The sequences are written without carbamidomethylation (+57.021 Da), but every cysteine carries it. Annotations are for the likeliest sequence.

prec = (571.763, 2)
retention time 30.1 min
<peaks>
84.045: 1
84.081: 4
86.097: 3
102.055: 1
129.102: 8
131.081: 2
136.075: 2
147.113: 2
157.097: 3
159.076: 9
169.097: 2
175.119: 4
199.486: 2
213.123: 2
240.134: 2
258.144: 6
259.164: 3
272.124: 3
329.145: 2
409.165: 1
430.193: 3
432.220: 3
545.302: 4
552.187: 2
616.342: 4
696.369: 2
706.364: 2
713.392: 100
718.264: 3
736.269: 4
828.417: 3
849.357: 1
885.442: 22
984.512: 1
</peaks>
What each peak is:
147.113 y(1)+
706.364 y(6)+
552.187 b(5)+
129.102 y(1)-H2O+
258.144 y(2)-H2O+
736.269 b(7)-H2O+
849.357 b(8)-H2O+
84.045 a(1)+
84.081 imm. K-NH3
86.097 imm. L/I
102.055 imm. E
Candidate peptides:
* [Gln->pyro-Glu]-QMGHDTTLEK 90%
PTMs: cyclisation to pyroglutamate on the N-terminus; Elemental formula: C47H75N13O18S; Bond coverage: 3 of 9; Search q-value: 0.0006; Organism: Schistosoma mansoni; Observed mass: 1141.511 Da; Stretches of unproven order: Q1-H4, T6-E9
Probable co-eluting peptide: TGVGDPAIQER (2+, m/z 571.79): b(2)+ 159.076, y(1)+ 175.119, b(5)+ 430.193, y(3)+ 432.220, y(4)+ 545.302, y(5)+ 616.342, y(6)+ 713.392, y(7)+ 828.417, y(8)+ 885.442, y(9)+ 984.512

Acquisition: Organism: Schistosoma mansoni. Protease used: trypsin. Data were collected on Q Exactive HF.